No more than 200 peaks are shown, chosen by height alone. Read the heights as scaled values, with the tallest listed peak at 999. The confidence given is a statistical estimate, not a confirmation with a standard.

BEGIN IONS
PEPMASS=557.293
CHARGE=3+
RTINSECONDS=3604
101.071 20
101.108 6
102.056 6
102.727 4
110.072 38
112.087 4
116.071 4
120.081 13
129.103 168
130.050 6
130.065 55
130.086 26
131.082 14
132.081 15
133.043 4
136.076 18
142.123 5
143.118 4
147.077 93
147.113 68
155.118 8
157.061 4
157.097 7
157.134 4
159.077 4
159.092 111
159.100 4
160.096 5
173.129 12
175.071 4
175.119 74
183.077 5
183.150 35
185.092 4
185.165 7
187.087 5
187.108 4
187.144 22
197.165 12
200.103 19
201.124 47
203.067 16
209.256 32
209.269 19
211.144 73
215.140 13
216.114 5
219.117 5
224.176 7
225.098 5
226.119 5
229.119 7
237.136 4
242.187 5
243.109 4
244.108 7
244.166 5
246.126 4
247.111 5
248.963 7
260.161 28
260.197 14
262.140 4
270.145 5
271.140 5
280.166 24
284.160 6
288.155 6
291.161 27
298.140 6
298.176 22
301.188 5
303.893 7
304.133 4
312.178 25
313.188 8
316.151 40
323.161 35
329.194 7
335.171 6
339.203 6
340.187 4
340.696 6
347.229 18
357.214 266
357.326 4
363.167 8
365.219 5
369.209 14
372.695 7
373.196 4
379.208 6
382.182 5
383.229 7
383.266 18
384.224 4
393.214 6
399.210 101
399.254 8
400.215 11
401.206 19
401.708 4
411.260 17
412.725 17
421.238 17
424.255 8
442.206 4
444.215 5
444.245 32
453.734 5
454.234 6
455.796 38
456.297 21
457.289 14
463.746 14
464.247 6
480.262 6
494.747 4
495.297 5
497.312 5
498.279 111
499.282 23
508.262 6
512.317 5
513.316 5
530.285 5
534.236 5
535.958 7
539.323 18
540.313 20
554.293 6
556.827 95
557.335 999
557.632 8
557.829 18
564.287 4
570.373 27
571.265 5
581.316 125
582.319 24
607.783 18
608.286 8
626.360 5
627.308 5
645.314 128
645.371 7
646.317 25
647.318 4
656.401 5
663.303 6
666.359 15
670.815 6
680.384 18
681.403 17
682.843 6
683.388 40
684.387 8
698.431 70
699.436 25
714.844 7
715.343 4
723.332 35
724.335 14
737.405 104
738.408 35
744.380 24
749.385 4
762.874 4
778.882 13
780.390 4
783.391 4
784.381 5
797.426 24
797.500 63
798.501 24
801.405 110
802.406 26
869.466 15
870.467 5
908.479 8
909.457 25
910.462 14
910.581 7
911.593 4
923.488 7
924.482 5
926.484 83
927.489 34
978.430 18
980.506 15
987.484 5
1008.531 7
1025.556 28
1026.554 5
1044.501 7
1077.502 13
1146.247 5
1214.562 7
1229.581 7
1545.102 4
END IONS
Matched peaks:
| m/z | ion |
|---|---|
| 175.12 | y1 +R |
| 312.18 | y2 +H |
| 399.21 | y3 +S |
| 498.28 | y4 +V |
| 645.31 | y5 +M[Oxidation] |
| 323.16 | y5^2 |
| 744.38 | y6 +V |
| 372.70 | y6^2 |
| 801.41 | y7 +G |
| 401.21 | y7^2 |
| 987.48 | y8 +W |
| 1044.50 | y9 +G |
| 1229.58 | y11 +AN |
| 714.84 | y13^2 +AQ |
| 242.19 | b2 +KL |
| 512.32 | b5 +AQA |
| 626.36 | b6 +N |
| 683.39 | b7 +G |
| 869.47 | b8 +W |
| 926.48 | b9 +G |
| 463.75 | b9^2 |
| 1025.56 | b10 +V |
| 382.18 | y3-NH3 |
| 581.32 | y5-CH4SO |
| 627.31 | y5-H2O |
| 291.16 | y5-CH4SO^2 |
| 680.38 | y6-CH4SO |
| 340.70 | y6-CH4SO^2 |
| 737.41 | y7-CH4SO |
| 783.39 | y7-H2O |
| 784.38 | y7-NH3 |
| 369.21 | y7-CH4SO^2 |
| 923.49 | y8-CH4SO |
| 980.51 | y9-CH4SO |
| 571.27 | y10-NH3^2 |
| 670.82 | y12-NH3^2 |
| 682.84 | y13-CH4SO^2 |
| 762.87 | y14-NH3^2 |
| 224.18 | b2-H2O |
| 424.26 | b4-NH3 |
| 495.30 | b5-NH3 |
| 666.36 | b7-NH3 |
| 908.48 | b9-H2O |
| 909.46 | b9-NH3 |
| 1008.53 | b10-NH3 |
| 101.11 | a1 |
| 535.96 | p-CH4SO^3 |
| 243.11 | ANG internal |
| 271.14 | AQA internal |
| 304.13 | GVM[Oxidation] internal |
| 313.19 | LAQ internal |
| 384.22 | LAQA internal |
| 101.07 | imm. Q |
| 110.07 | imm. H |
| 112.09 | imm. R-NH3 |
| 159.09 | imm. W |
| 160.10 | imm. W+i |
| 373.20 | y6^2+i |
| 400.22 | y3+i |
| 401.71 | y7^2+i |
| 464.25 | b9^2+i |
| 499.28 | y4+i |
| 582.32 | y5-CH4SO+i |
| 646.32 | y5+i |
| 647.32 | y5+2i |
| 684.39 | b7+i |
| 715.34 | y13^2+i |
| 738.41 | y7-CH4SO+i |
| 802.41 | y7+i |
| 870.47 | b8+i |
| 910.46 | b9-NH3+i |
| 927.49 | b9+i |
| 1026.55 | b10+i |
Proposed peptide: KLAQANGWGVM[Oxidation]VSHR
ID confidence: secure
Modifications: oxidation on M11; Protein match: Alpha-enolase (ENO1, P06733); Organism: Homo sapiens; Measured neutral mass: 1668.857 Da

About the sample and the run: In terms of species, the sample is from Homo sapiens. Experimental condition: material: stimulated saliva; extract: LysC and trypsin digest; method: nano-LC C18 reversed phase, Q Exactive HF, top12 DDA HCD. Frag. method: HCD.